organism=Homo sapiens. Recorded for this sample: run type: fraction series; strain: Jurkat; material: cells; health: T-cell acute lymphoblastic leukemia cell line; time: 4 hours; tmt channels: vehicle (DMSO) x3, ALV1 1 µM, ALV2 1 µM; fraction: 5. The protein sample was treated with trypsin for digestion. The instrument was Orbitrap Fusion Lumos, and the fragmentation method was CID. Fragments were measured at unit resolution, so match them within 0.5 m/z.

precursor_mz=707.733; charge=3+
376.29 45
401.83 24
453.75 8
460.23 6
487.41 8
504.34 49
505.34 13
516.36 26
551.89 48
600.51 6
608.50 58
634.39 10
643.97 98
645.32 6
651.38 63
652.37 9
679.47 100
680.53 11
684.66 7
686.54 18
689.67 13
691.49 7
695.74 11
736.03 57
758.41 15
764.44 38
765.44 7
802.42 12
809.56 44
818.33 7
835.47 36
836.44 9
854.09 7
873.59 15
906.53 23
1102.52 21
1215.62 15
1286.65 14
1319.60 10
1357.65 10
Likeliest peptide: [TMT6plex]-MVGQLSEGAIAAIM[Oxidation]QK[TMT6plex]
Confidence: secure, 99%
Modifications: a TMT 6/10/11-plex tag on the N-terminus, oxidation on M14 and a TMT 6/10/11-plex tag on K16; Chemical formula: C86[13C]8H163N21[15N]2O27S2; Theoretical neutral mass: 2120.1739 Da; Explained intensity: 86%; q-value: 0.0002; Protein's organism: Homo sapiens; Neutral mass: 2120.177 Da
What each peak is: y1 at 376.29; y2 at 504.34; y3 at 651.38; y4 at 764.44; y5 at 835.47; y6 at 906.53; y6^2 at 453.75; b2 at 460.23; b4 at 645.32; b5 at 758.41; b8^2 at 516.36; b9 at 1102.52; b9^2 at 551.89; b10 at 1215.62; b10^2 at 608.50; b11 at 1286.65; b11^2 at 643.97; b12 at 1357.65; b12^2 at 679.47; b13^2 at 736.03; b14^2 at 809.56; b15^2 at 873.59; y3-NH3 at 634.39; y5-NH3 at 818.33; y2 iso1 at 505.34; y3 iso1 at 652.37; y4 iso1 at 765.44; y5 iso1 at 836.44